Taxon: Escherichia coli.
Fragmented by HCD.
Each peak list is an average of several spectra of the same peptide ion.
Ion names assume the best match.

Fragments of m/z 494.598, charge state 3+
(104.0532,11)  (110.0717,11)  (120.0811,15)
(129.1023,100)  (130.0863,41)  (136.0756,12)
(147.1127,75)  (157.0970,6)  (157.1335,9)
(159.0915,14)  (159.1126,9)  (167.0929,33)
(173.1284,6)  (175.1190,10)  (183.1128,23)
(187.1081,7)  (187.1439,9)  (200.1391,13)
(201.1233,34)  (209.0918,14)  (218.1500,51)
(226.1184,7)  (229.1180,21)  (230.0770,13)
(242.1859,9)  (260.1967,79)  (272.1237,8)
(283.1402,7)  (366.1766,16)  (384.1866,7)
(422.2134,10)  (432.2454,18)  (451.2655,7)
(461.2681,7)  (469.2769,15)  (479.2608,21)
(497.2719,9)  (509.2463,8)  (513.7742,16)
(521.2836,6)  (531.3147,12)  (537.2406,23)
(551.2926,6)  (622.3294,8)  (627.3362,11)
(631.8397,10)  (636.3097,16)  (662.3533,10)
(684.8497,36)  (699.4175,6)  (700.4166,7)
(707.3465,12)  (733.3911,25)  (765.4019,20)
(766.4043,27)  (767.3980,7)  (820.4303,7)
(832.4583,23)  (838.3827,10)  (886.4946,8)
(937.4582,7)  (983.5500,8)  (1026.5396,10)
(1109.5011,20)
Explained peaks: 104.0532 [immonium M]; 110.0717 [immonium H]; 129.1023 [y1-H2O]; 130.0863 [y1-NH3]; 147.1127 [y1]; 201.1233 [a2]; 229.1180 [b2]; 242.1859 [y2-H2O]; 260.1967 [y2]; 272.1237 [internal VGD]; 422.2134 [internal NLH[Carbamidomethyl]]; 432.2454 [y4]; 513.7742 [y9^2+]; 521.2836 [internal NLH[Carbamidomethyl]V]; 531.3147 [y5]; 537.2406 [internal DNLH[Carbamidomethyl]]; 627.3362 [y11^2+]; 662.3533 [y6]; 684.8497 [y12^2+]; 733.3911 [y7]; 820.4303 [b7]; 832.4583 [y8]; 1026.5396 [y9]
Rank 1: LDNLH[Carbamidomethyl]VAMVGDLK
Match confidence: 99%
Formula: C64H108N18O20S
Monoisotopic mass: 1480.7708 Da
Share of listed intensity explained: 53%
Cleavages seen: 10 of 12
Protein match: Aspartate carbamoyltransferase catalytic subunit (pyrB, P0A786)
Location: 153-165
Species: Escherichia coli
Residues whose order the peaks leave open: N3-L4, G10-D11